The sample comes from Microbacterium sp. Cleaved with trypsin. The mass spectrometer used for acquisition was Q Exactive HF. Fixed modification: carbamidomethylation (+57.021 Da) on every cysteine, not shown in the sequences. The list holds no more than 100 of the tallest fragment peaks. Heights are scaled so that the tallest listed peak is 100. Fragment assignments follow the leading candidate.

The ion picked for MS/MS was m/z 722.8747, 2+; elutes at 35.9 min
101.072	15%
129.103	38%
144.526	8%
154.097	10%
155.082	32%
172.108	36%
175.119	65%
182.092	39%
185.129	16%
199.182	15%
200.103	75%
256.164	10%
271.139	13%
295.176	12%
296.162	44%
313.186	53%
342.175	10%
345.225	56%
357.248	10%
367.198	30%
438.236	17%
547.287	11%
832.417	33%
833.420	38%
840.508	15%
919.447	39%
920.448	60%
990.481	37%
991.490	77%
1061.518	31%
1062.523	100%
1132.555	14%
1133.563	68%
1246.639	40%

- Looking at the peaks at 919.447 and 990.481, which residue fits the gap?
  The residue mass of alanine (A) is 71.037, which matches the gap of 71.034.

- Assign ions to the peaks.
  175.12 y1 | 345.23 y3 | 547.29 y5 | 832.42 y8 | 919.45 y9 | 990.48 y10 | 1061.52 y11 | 1132.56 y12 | 200.10 b2 | 313.19 b3 | 182.09 b2-H2O | 295.18 b3-H2O | 296.16 b3-NH3 | 367.20 b4-NH3 | 438.24 b5-NH3 | 101.07 a1 | 172.11 a2 | 185.13 int. AL | 256.16 int. ALA

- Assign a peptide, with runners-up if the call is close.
  * QALAAASGVESDGIR	0.99

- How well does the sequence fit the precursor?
  Compared with the calculated m/z (722.8732), the error amounts to +2.1 ppm.

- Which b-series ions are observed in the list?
  b2 and b3.

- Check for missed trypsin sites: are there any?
  Zero missed sites.